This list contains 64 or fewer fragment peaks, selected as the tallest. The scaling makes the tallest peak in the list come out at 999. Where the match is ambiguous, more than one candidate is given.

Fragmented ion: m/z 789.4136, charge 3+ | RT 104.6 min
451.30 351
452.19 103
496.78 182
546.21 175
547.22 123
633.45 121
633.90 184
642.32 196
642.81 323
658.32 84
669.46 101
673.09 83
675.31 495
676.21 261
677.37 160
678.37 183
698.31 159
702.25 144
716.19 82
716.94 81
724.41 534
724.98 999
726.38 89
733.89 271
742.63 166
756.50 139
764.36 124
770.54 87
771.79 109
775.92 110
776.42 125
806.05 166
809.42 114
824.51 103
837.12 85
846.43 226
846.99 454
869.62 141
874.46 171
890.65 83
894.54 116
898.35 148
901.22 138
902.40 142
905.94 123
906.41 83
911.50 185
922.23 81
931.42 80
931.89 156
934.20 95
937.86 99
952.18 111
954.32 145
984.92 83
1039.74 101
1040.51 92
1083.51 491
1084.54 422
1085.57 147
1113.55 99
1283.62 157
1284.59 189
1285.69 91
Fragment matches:
y4: 546.21
y5 +E: 675.31
y7^2 +LL: 451.30
y11: 1283.62
y11^2: 642.81
y13^2 +C[+57.0215]V: 771.79
b5: 824.51
b7 +C[+57.0215]V: 1083.51
b10^2 +PLT: 698.31
b11^2 +A: 733.89
b13^2 +LL: 846.43
b11-18^2: 724.41
y5 M+1: 676.21
b7 M+1: 1084.54
Rank 1: [+304.2071]-DSGLFC[+57.0215]VPLTALLEQDQR, 0.90
Modified residues: a TMTpro tag on the N-terminus and carbamidomethylation on C6
Molecular formula: C97[13C]7H169N25[15N]2O33S
Precursor error: -3.5 ppm
Bonds covered: 6 of 17
From protein: Rho GTPase-activating protein 18 (ARHGAP18, Q8N392)
Residues: 318-335
Taxon: Homo sapiens
Order taken from the database: D1-F5, C6-V7, P8-T10, Q15-R18

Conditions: Sample from Homo sapiens. Sample conditions: material: cultured cells; mixed conditions: mesothelioma patient-derived cell lines 7T, 8T, 13T and healthy primary control cells. Digestion: trypsin. Instrument and fragmentation method: Orbitrap Fusion Lumos, CID. Low-resolution MS/MS; allow 0.5 m/z on fragment masses.